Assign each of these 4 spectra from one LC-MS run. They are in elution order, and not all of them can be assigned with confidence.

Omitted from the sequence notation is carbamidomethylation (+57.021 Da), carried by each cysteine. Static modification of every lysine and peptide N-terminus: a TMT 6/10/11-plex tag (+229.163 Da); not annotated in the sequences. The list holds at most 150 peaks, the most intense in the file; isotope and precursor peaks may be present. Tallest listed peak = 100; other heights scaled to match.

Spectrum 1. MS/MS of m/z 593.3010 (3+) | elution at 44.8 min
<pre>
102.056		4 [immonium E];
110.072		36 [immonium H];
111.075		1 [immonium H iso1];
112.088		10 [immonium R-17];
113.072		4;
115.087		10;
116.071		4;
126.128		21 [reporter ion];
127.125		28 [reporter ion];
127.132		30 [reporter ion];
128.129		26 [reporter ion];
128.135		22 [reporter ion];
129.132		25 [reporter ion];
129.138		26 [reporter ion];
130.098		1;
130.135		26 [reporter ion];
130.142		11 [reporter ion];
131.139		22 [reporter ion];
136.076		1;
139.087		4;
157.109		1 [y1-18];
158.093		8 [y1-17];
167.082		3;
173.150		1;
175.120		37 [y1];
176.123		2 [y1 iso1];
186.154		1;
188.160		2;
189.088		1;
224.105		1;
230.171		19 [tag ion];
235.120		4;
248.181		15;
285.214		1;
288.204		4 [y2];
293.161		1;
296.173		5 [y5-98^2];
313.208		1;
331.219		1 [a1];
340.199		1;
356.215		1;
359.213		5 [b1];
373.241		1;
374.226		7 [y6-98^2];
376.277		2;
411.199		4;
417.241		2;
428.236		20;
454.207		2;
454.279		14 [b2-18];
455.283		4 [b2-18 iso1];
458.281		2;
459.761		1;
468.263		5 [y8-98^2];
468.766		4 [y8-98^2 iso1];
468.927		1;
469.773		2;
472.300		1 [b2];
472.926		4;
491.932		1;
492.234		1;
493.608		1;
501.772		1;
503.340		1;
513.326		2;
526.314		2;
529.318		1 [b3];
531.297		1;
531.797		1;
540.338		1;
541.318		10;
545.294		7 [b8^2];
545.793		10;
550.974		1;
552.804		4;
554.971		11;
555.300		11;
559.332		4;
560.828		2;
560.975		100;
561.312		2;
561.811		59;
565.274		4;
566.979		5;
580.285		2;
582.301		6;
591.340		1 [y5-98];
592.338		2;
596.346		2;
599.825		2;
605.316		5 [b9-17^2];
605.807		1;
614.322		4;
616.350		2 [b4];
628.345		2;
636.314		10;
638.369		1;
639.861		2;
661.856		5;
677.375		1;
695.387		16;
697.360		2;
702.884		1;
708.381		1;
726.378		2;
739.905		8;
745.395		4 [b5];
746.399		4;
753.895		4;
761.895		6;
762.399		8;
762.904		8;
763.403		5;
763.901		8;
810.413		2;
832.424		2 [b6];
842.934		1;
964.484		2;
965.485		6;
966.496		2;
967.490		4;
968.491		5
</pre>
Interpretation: ELGSESTRHPS(ph)LR (prob. 0.99)
Formula: C68[13C]4H122N22[15N]O27P
Calculated mass: 1776.8723 Da
Bond coverage: 9 of 12
Residues the ladder does not order: T7-R8, H9-S11

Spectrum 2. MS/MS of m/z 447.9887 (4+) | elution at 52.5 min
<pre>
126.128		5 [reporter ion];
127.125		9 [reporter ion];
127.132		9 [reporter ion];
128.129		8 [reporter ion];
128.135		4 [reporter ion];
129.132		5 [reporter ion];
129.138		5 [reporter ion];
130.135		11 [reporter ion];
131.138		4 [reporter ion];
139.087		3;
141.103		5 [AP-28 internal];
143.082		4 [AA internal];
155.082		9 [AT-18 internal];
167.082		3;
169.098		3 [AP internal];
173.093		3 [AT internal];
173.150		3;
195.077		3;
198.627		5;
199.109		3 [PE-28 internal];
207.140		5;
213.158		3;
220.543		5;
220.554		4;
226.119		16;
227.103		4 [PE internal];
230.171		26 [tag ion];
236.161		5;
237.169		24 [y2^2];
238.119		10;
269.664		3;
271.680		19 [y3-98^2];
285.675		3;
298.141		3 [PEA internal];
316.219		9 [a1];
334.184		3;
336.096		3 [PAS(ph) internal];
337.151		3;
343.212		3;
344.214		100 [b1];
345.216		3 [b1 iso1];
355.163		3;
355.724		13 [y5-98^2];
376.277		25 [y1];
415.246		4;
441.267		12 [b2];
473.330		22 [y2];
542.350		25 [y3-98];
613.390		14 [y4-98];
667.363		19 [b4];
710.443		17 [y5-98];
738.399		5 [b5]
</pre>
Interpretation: NPPEAATAPAS(ph)PK (prob. 0.99)
Formula: C70[13C]8H128N17[15N]2O26P
Calculated mass: 1787.9225 Da
Bond coverage: 6 of 12
Residues the ladder does not order: P3-E4, A6-S11

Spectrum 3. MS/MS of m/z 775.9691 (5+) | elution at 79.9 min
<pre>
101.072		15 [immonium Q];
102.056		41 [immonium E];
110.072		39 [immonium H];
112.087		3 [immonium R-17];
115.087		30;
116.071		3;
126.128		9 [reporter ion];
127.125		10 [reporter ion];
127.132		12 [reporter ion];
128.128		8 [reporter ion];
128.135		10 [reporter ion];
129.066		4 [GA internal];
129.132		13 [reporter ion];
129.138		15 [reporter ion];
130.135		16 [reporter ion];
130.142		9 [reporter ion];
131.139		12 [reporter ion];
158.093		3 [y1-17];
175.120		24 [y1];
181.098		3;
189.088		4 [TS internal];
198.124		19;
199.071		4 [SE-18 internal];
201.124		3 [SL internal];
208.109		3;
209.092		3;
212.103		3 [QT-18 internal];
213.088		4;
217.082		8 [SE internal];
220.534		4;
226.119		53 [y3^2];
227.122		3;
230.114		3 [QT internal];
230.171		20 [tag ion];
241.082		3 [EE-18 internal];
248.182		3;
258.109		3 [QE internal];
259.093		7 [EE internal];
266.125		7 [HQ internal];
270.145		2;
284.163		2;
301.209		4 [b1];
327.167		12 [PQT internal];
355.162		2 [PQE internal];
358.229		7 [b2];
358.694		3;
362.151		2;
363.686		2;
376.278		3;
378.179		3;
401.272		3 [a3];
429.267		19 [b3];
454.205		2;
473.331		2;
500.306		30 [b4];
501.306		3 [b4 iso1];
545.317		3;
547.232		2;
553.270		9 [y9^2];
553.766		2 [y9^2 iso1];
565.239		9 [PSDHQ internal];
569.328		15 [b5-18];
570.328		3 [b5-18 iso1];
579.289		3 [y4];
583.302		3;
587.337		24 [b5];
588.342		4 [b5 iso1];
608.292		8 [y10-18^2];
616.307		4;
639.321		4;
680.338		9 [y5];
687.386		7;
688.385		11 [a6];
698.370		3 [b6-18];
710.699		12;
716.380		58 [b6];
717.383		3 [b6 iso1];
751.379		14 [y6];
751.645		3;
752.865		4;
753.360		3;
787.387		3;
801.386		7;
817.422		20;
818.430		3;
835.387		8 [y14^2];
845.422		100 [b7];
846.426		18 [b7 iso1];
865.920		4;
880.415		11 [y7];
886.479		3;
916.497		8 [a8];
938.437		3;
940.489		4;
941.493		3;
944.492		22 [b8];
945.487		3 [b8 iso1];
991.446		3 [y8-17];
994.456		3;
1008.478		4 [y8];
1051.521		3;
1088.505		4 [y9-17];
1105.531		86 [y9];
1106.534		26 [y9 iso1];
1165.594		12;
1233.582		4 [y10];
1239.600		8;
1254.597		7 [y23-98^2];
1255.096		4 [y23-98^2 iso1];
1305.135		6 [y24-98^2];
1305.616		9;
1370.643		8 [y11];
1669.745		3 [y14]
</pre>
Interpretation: AGAASEEVPQTSLSSARPGT(ph)PSDHQPQEATQFER (prob. 0.45); alternatively AGAASEEVPQTS(ph)LSSARPGTPSDHQPQEATQFER (prob. 0.20); alternatively AGAASEEVPQTSLS(ph)SARPGTPSDHQPQEATQFER (prob. 0.15); alternatively AGAASEEVPQTSLSS(ph)ARPGTPSDHQPQEATQFER (prob. 0.15)

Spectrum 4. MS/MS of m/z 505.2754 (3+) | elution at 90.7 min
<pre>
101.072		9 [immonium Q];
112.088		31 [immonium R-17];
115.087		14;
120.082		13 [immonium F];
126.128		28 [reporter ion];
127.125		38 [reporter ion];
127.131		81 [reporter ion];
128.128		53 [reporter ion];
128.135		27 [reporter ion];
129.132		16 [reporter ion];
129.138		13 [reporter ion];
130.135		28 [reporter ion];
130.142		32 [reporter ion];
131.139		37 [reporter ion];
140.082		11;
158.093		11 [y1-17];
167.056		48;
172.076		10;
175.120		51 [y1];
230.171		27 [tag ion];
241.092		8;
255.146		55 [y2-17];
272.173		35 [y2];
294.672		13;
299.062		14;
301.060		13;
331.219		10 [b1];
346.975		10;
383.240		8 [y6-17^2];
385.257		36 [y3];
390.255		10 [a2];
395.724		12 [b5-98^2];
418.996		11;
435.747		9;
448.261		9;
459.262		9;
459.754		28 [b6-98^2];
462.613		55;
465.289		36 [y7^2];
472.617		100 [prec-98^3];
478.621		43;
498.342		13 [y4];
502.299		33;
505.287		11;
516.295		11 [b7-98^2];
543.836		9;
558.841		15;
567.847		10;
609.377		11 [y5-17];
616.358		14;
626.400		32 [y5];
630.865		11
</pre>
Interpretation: TSS(ph)FRQILPR (prob. 0.55); alternatively TS(ph)SFRQILPR (prob. 0.35); alternatively T(ph)SSFRQILPR (prob. 0.05)

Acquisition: The analysed material came from Mus musculus. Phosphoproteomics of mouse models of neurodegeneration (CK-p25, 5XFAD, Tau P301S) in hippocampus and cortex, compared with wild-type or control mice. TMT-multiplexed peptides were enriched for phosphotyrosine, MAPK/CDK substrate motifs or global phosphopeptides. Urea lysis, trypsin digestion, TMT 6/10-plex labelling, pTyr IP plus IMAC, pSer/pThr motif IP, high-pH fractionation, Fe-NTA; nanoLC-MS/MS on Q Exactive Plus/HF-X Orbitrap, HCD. Sample conditions: method: TMT labelled, phosphopeptide enrichment, LC-MS/MS. The proteins were cleaved with trypsin. The experiment used HCD for fragmentation.